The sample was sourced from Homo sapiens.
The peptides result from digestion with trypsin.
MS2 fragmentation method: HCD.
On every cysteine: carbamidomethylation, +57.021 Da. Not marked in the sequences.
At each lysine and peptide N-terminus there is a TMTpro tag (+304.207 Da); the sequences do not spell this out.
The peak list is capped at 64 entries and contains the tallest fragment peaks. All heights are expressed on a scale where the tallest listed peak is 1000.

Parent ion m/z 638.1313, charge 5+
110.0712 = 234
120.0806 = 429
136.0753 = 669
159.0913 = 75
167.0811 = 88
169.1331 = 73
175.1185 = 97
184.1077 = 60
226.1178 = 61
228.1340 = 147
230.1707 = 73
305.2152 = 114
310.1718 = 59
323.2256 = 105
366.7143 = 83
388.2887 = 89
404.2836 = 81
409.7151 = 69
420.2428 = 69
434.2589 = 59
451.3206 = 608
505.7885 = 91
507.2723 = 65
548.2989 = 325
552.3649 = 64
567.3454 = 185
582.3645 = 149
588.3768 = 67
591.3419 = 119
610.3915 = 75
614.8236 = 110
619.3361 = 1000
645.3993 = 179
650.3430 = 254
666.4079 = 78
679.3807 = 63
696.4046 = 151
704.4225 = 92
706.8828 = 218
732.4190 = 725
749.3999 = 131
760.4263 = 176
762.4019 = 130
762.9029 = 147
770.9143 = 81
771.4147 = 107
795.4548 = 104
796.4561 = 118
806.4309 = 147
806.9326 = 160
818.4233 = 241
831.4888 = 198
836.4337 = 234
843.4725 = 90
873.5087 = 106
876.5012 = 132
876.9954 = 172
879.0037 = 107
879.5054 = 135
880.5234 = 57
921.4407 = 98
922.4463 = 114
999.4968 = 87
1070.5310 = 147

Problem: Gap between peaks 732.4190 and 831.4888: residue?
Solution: That is a gap of 99.0698, so it matches valine (V) (residue mass 99.0684).

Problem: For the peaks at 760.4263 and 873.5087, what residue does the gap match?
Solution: Gap: 113.0824 | Match: leucine or isoleucine (L/I) | Residue mass: 113.0841

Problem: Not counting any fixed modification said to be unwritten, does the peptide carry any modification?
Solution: Affirmative: deamidation on N21.

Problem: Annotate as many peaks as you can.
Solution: 110.0712 [Imm-H]; 228.1340 [internal VQ]; 305.2152 [cleaved tag]; 434.2589 [b1]; 451.3206 [y1]; 505.7885 [y6^2]; 548.2989 [b2]; 588.3768 [y2]; 591.3419 [a3]; 614.8236 [y8^2]; 619.3361 [b3]; 645.3993 [y3]; 650.3430 [y9^2]; 704.4225 [a4]; 706.8828 [y10^2]; 732.4190 [b4]; 760.4263 [y4]; 762.4019 [y11-17^2]; 762.9029 [y11-17^2 M+1]; 770.9143 [y11^2]; 771.4147 [y11^2 M+1]; 806.4309 [y12^2]; 806.9326 [y12^2 M+1]; 831.4888 [b5]; 873.5087 [y5]

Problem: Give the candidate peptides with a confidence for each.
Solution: ENALVQMADGNQAQLAMSHLN(+0.98)GHK (prob. 99%)

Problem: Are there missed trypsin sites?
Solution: There are none.

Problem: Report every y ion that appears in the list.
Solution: y1, y2, y3, y4, y5, y6, y8, y9, y10, y11 and y12.

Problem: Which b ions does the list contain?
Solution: b1, b2, b3, b4 and b5.